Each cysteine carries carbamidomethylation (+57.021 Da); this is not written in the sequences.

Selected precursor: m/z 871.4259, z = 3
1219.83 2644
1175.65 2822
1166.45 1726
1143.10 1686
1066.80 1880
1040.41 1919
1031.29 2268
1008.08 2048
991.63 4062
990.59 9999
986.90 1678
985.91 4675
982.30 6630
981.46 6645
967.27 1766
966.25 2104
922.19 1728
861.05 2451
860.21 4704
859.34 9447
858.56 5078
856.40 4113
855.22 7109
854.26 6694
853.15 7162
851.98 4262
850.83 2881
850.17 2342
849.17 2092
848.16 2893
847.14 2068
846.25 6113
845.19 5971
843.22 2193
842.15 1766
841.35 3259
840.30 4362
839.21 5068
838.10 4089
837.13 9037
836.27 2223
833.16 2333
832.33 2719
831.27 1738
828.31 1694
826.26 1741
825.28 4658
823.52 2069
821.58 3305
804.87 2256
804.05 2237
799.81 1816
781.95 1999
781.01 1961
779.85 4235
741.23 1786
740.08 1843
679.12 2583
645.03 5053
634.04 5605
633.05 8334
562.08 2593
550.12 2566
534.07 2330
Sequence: VYAEAVPSVLDAAAAEFAGTEDM[Oxidation]IR
How sure: high
Chemical formula: C114H178N28O40S | Error: +3.2 ppm | Explained intensity: 21% | Neutral mass: 2611.256 Da | Stretches of unproven order: V1-Y2, A3-A5, P7-E16, G19-E21, D22-I24
Explained peaks:
534.07: b5
550.12: y4
679.12: y5 or b14++
779.85: b16++
837.13: y7
838.10: y7 isotope
853.15: b17++
990.59: y19++
1040.41: y20++
1175.65: y23++
1219.83: b24++

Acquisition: Protein cleavage by trypsin. Dissociation method: CID. Low-resolution MS/MS; allow 0.5 m/z on fragment masses.